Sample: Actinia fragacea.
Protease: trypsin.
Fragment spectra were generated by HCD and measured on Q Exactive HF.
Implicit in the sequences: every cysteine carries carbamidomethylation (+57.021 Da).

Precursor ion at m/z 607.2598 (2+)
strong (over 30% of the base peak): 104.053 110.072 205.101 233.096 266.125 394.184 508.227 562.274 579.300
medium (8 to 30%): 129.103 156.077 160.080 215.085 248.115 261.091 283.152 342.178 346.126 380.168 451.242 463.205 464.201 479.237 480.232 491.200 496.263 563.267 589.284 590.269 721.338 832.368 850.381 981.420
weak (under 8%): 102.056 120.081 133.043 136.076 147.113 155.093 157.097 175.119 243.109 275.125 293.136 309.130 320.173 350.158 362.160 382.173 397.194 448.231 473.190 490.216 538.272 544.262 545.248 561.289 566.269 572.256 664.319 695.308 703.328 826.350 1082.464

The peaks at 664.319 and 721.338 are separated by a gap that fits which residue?
Difference 57.019, in line with glycine (G) (residue mass 57.021).

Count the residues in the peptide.
The peptide has 11 residues.

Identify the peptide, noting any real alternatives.
MTMEGTVNGHH
Match confidence: 99%

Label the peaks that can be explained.
110.072,immonium H
104.053,immonium M
233.096,b2
205.101,a2
721.338,y7
215.085,b2-H2O
850.381,y8
156.077,y1
981.420,y9
346.126,b3-H2O
464.201,y4
832.368,y8-H2O
563.267,y5
350.158,y3
703.328,y7-H2O
275.125,y2-H2O
664.319,y6
102.056,immonium E
1082.464,y10
293.136,y2
309.130,int NGH

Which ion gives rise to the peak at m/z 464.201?
m/z 464.201 corresponds to y4, i.e. the last 4 residues (NGHH), charge 1+.

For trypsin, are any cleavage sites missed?
Missed sites: 0.

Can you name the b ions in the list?
b2.

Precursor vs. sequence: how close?
A theoretical m/z of 607.2581 puts the error at +2.9 ppm.